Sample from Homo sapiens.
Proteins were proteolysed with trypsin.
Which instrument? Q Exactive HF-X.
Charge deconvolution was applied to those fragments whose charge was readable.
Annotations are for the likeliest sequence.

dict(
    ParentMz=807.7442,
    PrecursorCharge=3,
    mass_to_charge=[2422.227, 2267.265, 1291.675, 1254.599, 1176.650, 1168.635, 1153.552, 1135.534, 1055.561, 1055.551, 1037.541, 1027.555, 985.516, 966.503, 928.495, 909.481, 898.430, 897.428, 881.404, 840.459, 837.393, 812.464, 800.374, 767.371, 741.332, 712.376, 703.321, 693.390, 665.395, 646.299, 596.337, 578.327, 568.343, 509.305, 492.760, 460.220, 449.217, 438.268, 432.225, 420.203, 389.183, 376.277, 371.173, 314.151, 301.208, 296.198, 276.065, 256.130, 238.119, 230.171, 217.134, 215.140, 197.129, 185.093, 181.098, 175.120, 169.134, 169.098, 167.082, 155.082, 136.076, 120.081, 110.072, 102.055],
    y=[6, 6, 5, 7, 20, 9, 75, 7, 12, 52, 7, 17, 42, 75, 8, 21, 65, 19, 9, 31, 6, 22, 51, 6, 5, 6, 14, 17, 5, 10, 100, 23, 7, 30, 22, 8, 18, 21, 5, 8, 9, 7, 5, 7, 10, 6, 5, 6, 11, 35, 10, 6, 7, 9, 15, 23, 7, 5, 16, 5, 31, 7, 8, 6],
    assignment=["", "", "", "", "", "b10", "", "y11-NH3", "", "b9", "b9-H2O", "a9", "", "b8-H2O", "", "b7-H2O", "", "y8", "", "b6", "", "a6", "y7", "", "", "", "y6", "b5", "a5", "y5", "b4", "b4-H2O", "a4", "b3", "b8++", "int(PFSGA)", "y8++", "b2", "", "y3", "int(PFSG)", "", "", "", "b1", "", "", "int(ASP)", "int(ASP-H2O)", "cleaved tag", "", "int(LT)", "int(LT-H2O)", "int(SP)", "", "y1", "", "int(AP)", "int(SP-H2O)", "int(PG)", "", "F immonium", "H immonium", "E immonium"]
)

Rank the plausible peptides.
[TMT6plex]-AHASPFSGALTPSAPPGPEMNR
Estimated probability: 0.99
Also possible: none found

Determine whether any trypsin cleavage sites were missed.
No missed cleavages.

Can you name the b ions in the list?
b1, b2, b3, b4, b5, b6, b8, b9 and b10.